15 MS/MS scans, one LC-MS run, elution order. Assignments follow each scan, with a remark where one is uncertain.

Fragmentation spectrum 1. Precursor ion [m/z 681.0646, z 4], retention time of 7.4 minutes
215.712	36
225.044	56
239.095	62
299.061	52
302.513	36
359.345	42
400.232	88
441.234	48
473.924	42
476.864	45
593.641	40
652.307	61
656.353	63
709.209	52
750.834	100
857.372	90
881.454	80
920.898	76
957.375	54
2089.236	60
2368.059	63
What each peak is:
m/z 400.232: y3+ +PQR
m/z 656.353: y5+ +QQ
m/z 881.454: y7+ +PQ
m/z 441.234: y7++
m/z 750.834: b12++
m/z 920.898: b15++ +PDQ
Likeliest peptide: [Gln->pyro-Glu]-QAQEQHHQQHHQPDQPQQQPQR
Reliability: 0.60

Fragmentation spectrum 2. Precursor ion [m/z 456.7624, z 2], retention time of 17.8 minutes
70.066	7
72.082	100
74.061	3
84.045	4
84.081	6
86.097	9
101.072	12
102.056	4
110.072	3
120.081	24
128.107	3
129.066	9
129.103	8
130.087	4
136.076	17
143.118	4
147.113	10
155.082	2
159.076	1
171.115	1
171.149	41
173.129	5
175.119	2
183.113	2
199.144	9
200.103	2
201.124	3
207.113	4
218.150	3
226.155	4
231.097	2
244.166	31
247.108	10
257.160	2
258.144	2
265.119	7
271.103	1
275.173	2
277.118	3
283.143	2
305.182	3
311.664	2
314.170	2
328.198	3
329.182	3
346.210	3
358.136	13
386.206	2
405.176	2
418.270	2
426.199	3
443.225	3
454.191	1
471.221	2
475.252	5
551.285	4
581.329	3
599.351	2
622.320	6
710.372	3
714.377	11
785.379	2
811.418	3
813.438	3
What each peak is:
m/z 147.113: y1+ +K
m/z 244.166: y2+ +P
m/z 599.351: y6+
m/z 714.377: y7+ +D
m/z 813.438: y8+ +V
m/z 199.144: b2+ +VV
m/z 314.170: b3+ +D
m/z 129.103: y1-H2O+
m/z 130.087: y1-NH3+
m/z 226.155: y2-H2O+
m/z 171.149: a2+
m/z 143.118: internal GI-CO
m/z 171.115: internal GI
m/z 358.136: internal DANG
m/z 70.066: Imm-P
m/z 72.082: Imm-V
m/z 84.081: Imm-K-NH3
m/z 86.097: Imm-L/I
Likeliest peptide: VVDANGIPK
Reliability: 0.99
Probably co-isolated: VTEYLGTK [z=2] - b2+ 201.124, y3+ 305.182, y5+ 581.329, y6+ 710.372, y7+ 811.418

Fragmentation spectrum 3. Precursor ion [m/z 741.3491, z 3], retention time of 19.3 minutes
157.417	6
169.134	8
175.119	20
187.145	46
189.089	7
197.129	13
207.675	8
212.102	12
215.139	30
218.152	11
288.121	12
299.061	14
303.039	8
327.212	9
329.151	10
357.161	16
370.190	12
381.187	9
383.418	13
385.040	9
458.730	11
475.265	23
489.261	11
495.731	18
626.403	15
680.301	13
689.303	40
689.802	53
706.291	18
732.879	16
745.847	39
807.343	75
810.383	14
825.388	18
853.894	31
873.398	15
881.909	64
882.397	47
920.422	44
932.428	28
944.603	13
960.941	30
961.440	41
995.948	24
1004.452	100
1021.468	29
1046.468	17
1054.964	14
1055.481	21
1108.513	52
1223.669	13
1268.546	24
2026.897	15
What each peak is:
m/z 475.265: y4+
m/z 495.731: y8++
m/z 689.303: y12++
m/z 745.847: y13++ +L
m/z 881.909: y16++ +GSQ
m/z 932.428: y17++ +T
m/z 960.941: y18++ +G
m/z 1004.452: y19++ +S
m/z 1054.964: y20++ +T
m/z 215.139: b2+ +LT
m/z 680.301: y12-H2O++
m/z 873.398: y16-NH3++
m/z 995.948: y19-NH3++
m/z 1046.468: y20-NH3++
m/z 197.129: b2-H2O+
m/z 187.145: a2+
m/z 189.089: internal TS
m/z 689.802: y12++ M+1
m/z 961.440: y18++ M+1
Likeliest peptide: LTSGTGSQLGNTDEDRDSVRN
Reliability: 0.90

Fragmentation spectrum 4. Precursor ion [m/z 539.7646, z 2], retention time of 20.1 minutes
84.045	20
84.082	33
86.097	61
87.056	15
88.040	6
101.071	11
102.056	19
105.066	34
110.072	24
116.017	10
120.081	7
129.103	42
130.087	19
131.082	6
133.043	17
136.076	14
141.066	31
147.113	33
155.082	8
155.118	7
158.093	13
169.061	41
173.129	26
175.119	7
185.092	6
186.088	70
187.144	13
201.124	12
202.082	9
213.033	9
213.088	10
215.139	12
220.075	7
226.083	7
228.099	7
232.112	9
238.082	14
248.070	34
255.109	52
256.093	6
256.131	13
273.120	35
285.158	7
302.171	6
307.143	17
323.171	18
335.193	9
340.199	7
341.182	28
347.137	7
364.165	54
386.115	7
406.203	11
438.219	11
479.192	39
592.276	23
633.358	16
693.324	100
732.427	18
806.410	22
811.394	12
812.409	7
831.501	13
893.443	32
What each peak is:
m/z 147.113: y1+ +K
m/z 307.143: y2+ +C[Carbamidomethyl]
m/z 364.165: y3+ +G
m/z 479.192: y4+ +D
m/z 592.276: y5+ +L
m/z 693.324: y6+ +T
m/z 806.410: y7+ +I
m/z 893.443: y8+ +S
m/z 186.088: b2+ +AN
m/z 273.120: b3+ +S
m/z 129.103: y1-H2O+
m/z 130.087: y1-NH3+
m/z 347.137: y3-NH3+
m/z 438.219: y8-H2O++
m/z 169.061: b2-NH3+
m/z 255.109: b3-H2O+
m/z 256.093: b3-NH3+
m/z 158.093: a2+
m/z 173.129: internal SI-CO
m/z 187.144: internal IT-CO
m/z 201.124: internal SI
m/z 202.082: internal NS
m/z 215.139: internal IT
m/z 302.171: internal SIT
m/z 84.082: Imm-K-NH3
m/z 86.097: Imm-L/I
m/z 87.056: Imm-N
m/z 88.040: Imm-D
m/z 133.043: Imm-C(cam)
Likeliest peptide: ANSITLDGC[Carbamidomethyl]K
Reliability: 0.99

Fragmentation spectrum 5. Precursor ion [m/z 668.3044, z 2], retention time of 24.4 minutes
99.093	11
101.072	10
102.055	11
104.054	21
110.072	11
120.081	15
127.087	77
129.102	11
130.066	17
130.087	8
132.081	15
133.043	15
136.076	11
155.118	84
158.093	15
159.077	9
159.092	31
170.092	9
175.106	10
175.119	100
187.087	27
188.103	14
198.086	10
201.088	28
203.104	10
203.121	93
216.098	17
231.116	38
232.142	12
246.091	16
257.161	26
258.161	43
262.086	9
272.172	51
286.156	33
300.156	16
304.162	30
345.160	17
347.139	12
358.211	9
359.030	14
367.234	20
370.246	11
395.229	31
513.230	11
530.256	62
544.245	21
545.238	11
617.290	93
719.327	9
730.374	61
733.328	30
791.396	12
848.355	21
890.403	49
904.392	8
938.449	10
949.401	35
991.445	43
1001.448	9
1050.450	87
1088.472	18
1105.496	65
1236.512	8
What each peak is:
m/z 175.119: y1+ +R
m/z 304.162: y2+ +E
m/z 530.256: y4+ +PE
m/z 617.290: y5+ +S
m/z 730.374: y6+ +L
m/z 890.403: y7+ +C[Carbamidomethyl]
m/z 991.445: y8+ +T
m/z 1105.496: y9+ +N
m/z 231.116: b2+ +VM
m/z 345.160: b3+ +N
m/z 719.327: b6+ +TC[Carbamidomethyl]L
m/z 158.093: y1-NH3+
m/z 513.230: y4-NH3+
m/z 1088.472: y9-NH3+
m/z 544.245: y9-H2O++
m/z 203.121: a2+
m/z 188.103: internal NT-CO
m/z 198.086: internal NT-H2O
m/z 216.098: internal NT
m/z 246.091: internal MN
m/z 262.086: internal TC[Carbamidomethyl]
m/z 347.139: internal MNT
m/z 102.055: Imm-E
m/z 104.054: Imm-M
m/z 133.043: Imm-C(cam)
Likeliest peptide: VMNTC[Carbamidomethyl]LSPEER
Reliability: 0.99

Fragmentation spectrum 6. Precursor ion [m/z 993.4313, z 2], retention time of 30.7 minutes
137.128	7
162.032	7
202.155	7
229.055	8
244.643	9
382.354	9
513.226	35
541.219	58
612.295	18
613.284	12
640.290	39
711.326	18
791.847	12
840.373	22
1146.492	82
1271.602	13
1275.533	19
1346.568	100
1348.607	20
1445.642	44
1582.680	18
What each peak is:
m/z 1146.492: y9+
m/z 1275.533: y10+ +E
m/z 1346.568: y11+ +A
m/z 1445.642: y12+ +V
m/z 1582.680: y13+ +H
m/z 791.847: y13++
m/z 541.219: b5+
m/z 640.290: b6+ +V
m/z 711.326: b7+ +A
m/z 840.373: b8+ +E
m/z 513.226: a5+
m/z 612.295: a6+
Likeliest peptide: TAC[Carbamidomethyl]AHVAEPC[Carbamidomethyl]EFSYSTR
Reliability: 0.90

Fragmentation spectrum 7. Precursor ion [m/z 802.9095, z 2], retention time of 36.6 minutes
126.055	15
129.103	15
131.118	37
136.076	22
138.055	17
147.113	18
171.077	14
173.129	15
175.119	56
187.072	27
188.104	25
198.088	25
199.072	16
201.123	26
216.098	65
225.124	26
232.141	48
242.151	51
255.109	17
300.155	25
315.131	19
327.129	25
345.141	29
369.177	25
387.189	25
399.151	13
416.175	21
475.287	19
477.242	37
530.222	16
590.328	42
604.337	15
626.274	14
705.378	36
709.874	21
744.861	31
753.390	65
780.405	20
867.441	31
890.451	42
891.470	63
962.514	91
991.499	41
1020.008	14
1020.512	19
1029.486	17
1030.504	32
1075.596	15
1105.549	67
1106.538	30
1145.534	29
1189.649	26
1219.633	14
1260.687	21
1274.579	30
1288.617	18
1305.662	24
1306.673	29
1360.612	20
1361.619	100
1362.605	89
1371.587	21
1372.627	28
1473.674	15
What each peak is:
m/z 147.113: y1+ +K
m/z 475.287: y4+ +TNI
m/z 604.337: y5+ +E
m/z 705.378: y6+ +T
m/z 891.470: y8+ +SV
m/z 962.514: y9+ +A
m/z 1075.596: y10+ +I
m/z 1189.649: y11+ +N
m/z 1260.687: y12+ +A
m/z 216.098: b2+ +NT
m/z 345.141: b3+ +E
m/z 416.175: b4+ +A
m/z 530.222: b5+ +N
m/z 129.103: y1-H2O+
m/z 198.088: b2-H2O+
m/z 199.072: b2-NH3+
m/z 327.129: b3-H2O+
m/z 399.151: b4-NH3+
m/z 626.274: b6-NH3+
m/z 188.104: a2+
m/z 315.131: internal EAN
Likeliest peptide: NTEANIASVTETNIK
Reliability: 0.99

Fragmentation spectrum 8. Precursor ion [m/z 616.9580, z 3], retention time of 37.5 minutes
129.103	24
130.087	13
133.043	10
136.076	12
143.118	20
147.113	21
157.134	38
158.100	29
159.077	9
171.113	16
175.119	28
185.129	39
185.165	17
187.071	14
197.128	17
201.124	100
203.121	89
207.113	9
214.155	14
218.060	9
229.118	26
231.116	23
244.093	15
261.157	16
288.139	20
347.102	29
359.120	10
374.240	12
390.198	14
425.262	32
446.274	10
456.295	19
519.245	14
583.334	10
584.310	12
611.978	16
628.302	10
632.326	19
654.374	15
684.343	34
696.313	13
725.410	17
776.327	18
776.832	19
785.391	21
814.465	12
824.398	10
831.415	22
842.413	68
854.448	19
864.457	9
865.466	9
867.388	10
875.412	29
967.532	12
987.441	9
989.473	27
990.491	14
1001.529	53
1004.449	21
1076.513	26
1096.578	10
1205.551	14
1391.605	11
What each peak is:
m/z 175.119: y1+ +R
m/z 425.262: y3+ +HI
m/z 684.343: y6+ +GSD
m/z 785.391: y7+ +T
m/z 842.413: y8+ +G
m/z 989.473: y9+ +F
m/z 1076.513: y10+ +S
m/z 1205.551: y11+ +E
m/z 1391.605: y13+ +GE
m/z 696.313: y13++
m/z 776.327: y14++ +C[Carbamidomethyl]
m/z 185.129: b2+ +IA
m/z 824.398: y8-H2O+
m/z 157.134: a2+
m/z 347.102: internal C[Carbamidomethyl]GE
m/z 133.043: Imm-C(cam)
m/z 776.832: y14++ M+1
Likeliest peptide: IAIC[Carbamidomethyl]GEESFGTGSDHIR
Reliability: 0.99
Probably co-isolated: DLENELENEK [z=2] - y1+ 147.113, b2+ 229.118, y3+ 390.198, y4+ 519.245, y5+ 632.326, y7+ 875.412, y8+ 1004.449

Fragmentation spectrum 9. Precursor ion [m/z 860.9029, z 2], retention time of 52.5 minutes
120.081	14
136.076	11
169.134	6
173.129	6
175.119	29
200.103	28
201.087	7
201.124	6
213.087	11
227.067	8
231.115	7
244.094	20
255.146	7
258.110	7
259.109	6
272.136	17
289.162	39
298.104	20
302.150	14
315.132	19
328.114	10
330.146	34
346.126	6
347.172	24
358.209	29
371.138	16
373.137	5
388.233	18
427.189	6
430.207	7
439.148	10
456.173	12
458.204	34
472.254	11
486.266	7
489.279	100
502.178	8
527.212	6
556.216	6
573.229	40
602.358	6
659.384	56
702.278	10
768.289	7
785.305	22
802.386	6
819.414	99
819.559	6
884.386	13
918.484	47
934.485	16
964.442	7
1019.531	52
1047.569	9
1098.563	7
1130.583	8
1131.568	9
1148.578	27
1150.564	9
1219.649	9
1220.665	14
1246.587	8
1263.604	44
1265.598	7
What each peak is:
m/z 175.119: y1+ +R
m/z 289.162: y2+ +N
m/z 388.233: y3+ +V
m/z 489.279: y4+ +T
m/z 602.358: y5+ +I
m/z 659.384: y6+ +G
m/z 819.414: y7+ +C[Carbamidomethyl]
m/z 918.484: y8+ +V
m/z 1019.531: y9+ +T
m/z 1148.578: y10+ +E
m/z 1263.604: y11+ +D
m/z 259.109: b2+ +[Gln->pyro-Glu]-QF
m/z 330.146: b3+ +A
m/z 458.204: b4+ +Q
m/z 573.229: b5+ +D
m/z 702.278: b6+ +E
m/z 272.136: y2-NH3+
m/z 472.254: y4-NH3+
m/z 802.386: y7-NH3+
m/z 1246.587: y11-NH3+
m/z 785.305: b7-H2O+
m/z 884.386: b8-H2O+
m/z 231.115: a2+
m/z 302.150: a3+
m/z 430.207: a4+
m/z 173.129: internal TV-CO
m/z 200.103: internal AQ
m/z 201.124: internal TV
m/z 244.094: internal QD
m/z 315.132: internal AQD
m/z 328.114: internal DET-H2O
m/z 346.126: internal DET
m/z 347.172: internal FAQ
m/z 373.137: internal QDE
m/z 120.081: Imm-F
Likeliest peptide: [Gln->pyro-Glu]-QFAQDETVC[Carbamidomethyl]GITVNR
Reliability: 0.99

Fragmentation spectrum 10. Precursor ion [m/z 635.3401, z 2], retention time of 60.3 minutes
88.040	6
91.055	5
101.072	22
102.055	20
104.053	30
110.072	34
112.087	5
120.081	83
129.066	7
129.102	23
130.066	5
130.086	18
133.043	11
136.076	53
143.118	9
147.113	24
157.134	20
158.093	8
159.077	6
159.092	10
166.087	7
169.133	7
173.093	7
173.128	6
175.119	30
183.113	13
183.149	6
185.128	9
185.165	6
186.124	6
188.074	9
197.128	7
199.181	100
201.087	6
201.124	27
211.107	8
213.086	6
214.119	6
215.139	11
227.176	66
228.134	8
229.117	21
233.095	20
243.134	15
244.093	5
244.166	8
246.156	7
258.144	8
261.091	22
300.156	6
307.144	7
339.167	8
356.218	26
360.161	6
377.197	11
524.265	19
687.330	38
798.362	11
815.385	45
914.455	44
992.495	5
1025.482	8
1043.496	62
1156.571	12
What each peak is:
m/z 175.119: y1+ +R
m/z 246.156: y2+ +A
m/z 377.197: y3+ +M
m/z 524.265: y4+ +F
m/z 687.330: y5+ +Y
m/z 815.385: y6+ +Q
m/z 914.455: y7+ +V
m/z 1043.496: y8+ +E
m/z 1156.571: y9+ +L
m/z 227.176: b2+ +LL
m/z 356.218: b3+ +E
m/z 158.093: y1-NH3+
m/z 798.362: y6-NH3+
m/z 1025.482: y8-H2O+
m/z 199.181: a2+
m/z 201.124: internal EV-CO
m/z 211.107: internal EV-H2O
m/z 215.139: internal LE-CO
m/z 228.134: internal VQ
m/z 229.117: internal EV
m/z 243.134: internal LE
m/z 101.072: Imm-Q
m/z 102.055: Imm-E
m/z 104.053: Imm-M
m/z 112.087: Imm-R-NH3
m/z 120.081: Imm-F
m/z 136.076: Imm-Y
Likeliest peptide: LLEVQYFMAR
Reliability: 0.99

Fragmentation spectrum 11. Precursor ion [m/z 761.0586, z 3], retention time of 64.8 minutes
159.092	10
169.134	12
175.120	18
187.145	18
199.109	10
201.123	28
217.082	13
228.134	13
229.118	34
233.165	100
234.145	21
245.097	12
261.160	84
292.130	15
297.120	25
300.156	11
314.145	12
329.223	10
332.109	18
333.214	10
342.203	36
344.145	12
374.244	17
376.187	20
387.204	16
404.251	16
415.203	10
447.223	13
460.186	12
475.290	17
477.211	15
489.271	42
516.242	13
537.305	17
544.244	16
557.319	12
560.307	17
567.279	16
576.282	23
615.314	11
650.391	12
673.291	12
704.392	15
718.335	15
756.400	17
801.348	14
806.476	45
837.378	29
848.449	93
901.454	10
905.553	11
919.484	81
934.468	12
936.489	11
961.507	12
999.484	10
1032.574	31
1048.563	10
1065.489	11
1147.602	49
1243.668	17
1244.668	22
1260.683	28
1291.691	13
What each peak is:
m/z 374.244: y4+
m/z 537.305: y5+ +Y
m/z 650.391: y6+ +I
m/z 806.476: y8+ +GV
m/z 905.553: y9+ +V
m/z 1291.691: y12+ +EEQ
m/z 314.145: b3+ +QGQ
m/z 477.211: b4+ +Y
m/z 576.282: b5+ +V
m/z 297.120: b3-NH3+
m/z 460.186: b4-NH3+
Likeliest peptide: QGQYVPM[Oxidation]GIEEQVGVIYAGVK
Reliability: 0.90
Probably co-isolated: FLIDLASGGTAAAVSK [z=2] - y2+ 234.145, b2+ 261.160, y3+ 333.214, y4+ 404.251, y5+ 475.290, b4+ 489.271, y8+ 704.392, y10+ 848.449, y11+ 919.484, y12+ 1032.574, y13+ 1147.602, y14+ 1260.683

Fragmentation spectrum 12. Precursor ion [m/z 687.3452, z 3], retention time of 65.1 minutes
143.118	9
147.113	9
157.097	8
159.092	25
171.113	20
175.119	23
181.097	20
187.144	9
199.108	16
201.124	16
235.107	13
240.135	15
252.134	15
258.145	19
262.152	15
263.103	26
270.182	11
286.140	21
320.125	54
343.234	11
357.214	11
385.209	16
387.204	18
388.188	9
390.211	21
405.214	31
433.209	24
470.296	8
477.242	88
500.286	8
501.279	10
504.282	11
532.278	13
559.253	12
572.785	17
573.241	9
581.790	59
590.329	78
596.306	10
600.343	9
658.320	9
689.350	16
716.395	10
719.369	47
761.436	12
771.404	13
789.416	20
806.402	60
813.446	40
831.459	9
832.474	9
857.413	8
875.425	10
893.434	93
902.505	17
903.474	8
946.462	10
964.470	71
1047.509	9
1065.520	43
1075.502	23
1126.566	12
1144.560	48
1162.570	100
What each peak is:
m/z 147.113: y1+ +K
m/z 716.395: y7+
m/z 813.446: y8+ +P
m/z 258.145: b3+ +VSA
m/z 201.124: y2-NH3+
m/z 893.434: y16-NH3++
m/z 240.135: b3-H2O+
m/z 159.092: Imm-W
Likeliest peptide: VSAC[Carbamidomethyl]SDLLNWTPGVNLDAK
Reliability: 0.60

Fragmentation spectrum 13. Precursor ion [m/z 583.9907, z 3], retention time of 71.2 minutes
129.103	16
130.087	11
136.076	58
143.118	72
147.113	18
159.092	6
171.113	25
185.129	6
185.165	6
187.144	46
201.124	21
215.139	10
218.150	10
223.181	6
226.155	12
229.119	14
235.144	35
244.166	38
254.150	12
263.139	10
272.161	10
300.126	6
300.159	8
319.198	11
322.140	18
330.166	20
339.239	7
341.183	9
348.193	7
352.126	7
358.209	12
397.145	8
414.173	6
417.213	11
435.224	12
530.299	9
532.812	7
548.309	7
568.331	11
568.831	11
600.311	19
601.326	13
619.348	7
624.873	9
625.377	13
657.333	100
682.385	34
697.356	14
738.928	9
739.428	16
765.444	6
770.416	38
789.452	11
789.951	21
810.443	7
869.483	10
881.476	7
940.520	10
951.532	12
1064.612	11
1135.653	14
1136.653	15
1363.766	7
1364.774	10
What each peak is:
m/z 147.113: y1+ +K
m/z 244.166: y2+ +P
m/z 358.209: y3+ +N
m/z 600.311: y6+ +GNA
m/z 657.333: y7+ +G
m/z 770.416: y8+ +L
m/z 869.483: y9+ +V
m/z 940.520: y10+ +A
m/z 263.139: b2+ +YV
m/z 697.356: b6+
m/z 810.443: b7+ +L
m/z 881.476: b8+ +A
m/z 129.103: y1-H2O+
m/z 130.087: y1-NH3+
m/z 226.155: y2-H2O+
m/z 341.183: y3-NH3+
m/z 235.144: a2+
m/z 322.140: internal SAY
m/z 348.193: internal AYL
m/z 435.224: internal SAYL
m/z 136.076: Imm-Y
Likeliest peptide: YVSAYLLAVLGGNANPK
Reliability: 0.99

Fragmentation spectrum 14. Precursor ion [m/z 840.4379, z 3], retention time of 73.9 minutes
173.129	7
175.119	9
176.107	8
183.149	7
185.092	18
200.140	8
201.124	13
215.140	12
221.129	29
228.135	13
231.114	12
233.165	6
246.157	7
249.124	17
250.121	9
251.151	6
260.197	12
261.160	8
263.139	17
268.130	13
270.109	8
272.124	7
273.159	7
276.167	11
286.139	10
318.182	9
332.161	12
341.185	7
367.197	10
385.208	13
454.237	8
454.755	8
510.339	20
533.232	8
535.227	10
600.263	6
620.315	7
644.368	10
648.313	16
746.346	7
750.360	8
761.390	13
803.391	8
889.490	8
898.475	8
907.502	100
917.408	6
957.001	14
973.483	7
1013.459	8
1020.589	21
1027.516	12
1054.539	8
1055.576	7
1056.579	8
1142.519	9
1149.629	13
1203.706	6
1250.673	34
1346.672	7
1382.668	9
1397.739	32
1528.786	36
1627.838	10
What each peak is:
m/z 260.197: y2+ +LK
m/z 510.339: y4+ +HL
m/z 907.502: y8+
m/z 1020.589: y9+ +L
m/z 1149.629: y10+ +E
m/z 1250.673: y11+ +T
m/z 1397.739: y12+ +F
m/z 1528.786: y13+ +M
m/z 1627.838: y14+ +V
m/z 957.001: y17++ +PST
m/z 318.182: b3+ +GIF
m/z 889.490: y8-H2O+
m/z 268.130: internal TSP-H2O
m/z 272.124: internal SPS
m/z 286.139: internal TSP
m/z 385.208: internal PSTV
m/z 535.227: internal PNADH
m/z 648.313: internal PNADHL
Likeliest peptide: GIFTTSPSTVMFTELPNADHLLK
Reliability: 0.99

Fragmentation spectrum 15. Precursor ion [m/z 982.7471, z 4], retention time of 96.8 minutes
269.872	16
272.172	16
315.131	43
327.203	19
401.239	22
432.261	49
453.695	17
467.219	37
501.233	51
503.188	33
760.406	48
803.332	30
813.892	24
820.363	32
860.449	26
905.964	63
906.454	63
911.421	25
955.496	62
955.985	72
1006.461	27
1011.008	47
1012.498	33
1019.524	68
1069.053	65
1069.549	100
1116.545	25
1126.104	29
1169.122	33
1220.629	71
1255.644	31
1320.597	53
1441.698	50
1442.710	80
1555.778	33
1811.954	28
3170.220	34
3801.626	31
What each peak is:
m/z 432.261: y3+ +WVK
m/z 860.449: y7+
m/z 1441.698: y13+
m/z 905.964: y17++
m/z 955.496: y18++ +V
m/z 1019.524: y19++ +Q
m/z 1069.053: y20++ +V
m/z 1169.122: y22++ +SL
m/z 820.363: b7+
m/z 1006.461: b9+ +SV
m/z 1320.597: b12+ +QAD
m/z 1011.008: y19-NH3++
m/z 501.233: b4-H2O+
m/z 803.332: b7-NH3+
m/z 315.131: internal QAD
m/z 327.203: internal VQV
m/z 401.239: internal TSLV
m/z 503.188: internal WNSD
m/z 1069.549: y20++ M+1
m/z 1442.710: y13+ M+1
Likeliest peptide: AFWNSDVSVQADVATSLVQVANALGANHTTTPTEWVK
Reliability: 0.90

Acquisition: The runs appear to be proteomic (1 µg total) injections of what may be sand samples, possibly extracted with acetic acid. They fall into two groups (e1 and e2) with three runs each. The peptides result from digestion with trypsin. For these spectra the fragmentation method was HCD.